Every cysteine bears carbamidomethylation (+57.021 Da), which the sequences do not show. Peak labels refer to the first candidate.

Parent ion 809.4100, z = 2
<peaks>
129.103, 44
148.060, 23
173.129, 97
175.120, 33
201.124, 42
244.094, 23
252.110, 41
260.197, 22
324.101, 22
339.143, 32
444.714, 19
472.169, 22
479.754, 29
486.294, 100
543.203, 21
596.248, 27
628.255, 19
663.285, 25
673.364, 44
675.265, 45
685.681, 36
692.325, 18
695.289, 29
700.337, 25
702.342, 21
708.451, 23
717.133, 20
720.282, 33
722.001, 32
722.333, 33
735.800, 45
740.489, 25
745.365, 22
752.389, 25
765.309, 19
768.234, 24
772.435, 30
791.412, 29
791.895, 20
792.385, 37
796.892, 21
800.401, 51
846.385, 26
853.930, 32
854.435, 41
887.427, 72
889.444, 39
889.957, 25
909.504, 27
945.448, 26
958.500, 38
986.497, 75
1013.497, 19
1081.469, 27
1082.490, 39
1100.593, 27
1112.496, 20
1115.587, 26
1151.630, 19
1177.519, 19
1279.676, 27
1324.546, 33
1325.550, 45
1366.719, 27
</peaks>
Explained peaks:
673.364,y7
772.435,y8
909.504,y9
1151.630,y11
1279.676,y13
1366.719,y14
752.389,y15++
252.110,b3
339.143,b4
596.248,b7
846.385,b9
945.448,b10
129.103,y1-H2O
800.401,precursor-H2O++
Peptide: GGHSGAEIHVGLGNANK
Conf.: 0.99
Could also be: none close
Chemical formula: C67H108N24O23
Calculated mass: 1616.8019 Da
Error: +2.2 ppm
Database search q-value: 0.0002
Measured neutral mass: 1616.805 Da

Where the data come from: Digestion: trypsin. MS2 spectra: HCD, acquired on LTQ Orbitrap Elite.